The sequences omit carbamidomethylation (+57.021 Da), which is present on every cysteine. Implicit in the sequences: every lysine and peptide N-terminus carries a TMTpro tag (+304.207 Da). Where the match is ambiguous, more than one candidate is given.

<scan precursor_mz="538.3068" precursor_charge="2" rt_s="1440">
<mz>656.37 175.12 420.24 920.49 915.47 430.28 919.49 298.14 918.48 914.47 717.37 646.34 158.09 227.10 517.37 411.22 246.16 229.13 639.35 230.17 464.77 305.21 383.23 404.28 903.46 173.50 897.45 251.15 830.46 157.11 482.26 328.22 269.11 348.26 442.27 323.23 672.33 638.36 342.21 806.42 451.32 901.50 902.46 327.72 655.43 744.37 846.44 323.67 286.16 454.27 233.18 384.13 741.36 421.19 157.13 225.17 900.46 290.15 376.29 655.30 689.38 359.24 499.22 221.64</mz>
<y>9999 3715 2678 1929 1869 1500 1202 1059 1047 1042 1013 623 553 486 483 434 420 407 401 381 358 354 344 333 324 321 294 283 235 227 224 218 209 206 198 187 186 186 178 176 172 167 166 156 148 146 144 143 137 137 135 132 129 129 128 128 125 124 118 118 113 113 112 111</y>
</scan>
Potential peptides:
1) DPEALAR 0.50
2) DPEAIAR 0.50
Leucine and isoleucine cannot be told apart here.
Ions assigned, taking the likeliest candidate:
157.11  y1-18
158.09  y1-17
175.12  y1
227.10  int PE
229.13  y2-17
246.16  y2
298.14  int PEA
305.21  intact tag
342.21  y3-17
359.24  y3
411.22  int PEAL
420.24  b1
430.28  y4
482.26  int PEALA
638.36  y6-18
639.35  y6-17
646.34  b3
656.37  y6
689.38  a4
717.37  b4
830.46  b5
901.50  b6

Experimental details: Material from Rattus norvegicus was analysed. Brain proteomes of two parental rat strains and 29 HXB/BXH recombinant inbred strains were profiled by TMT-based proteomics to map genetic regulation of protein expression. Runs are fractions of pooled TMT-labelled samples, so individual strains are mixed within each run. The peptides result from digestion with trypsin. The spectra come from Orbitrap Fusion, and fragmentation was by HCD.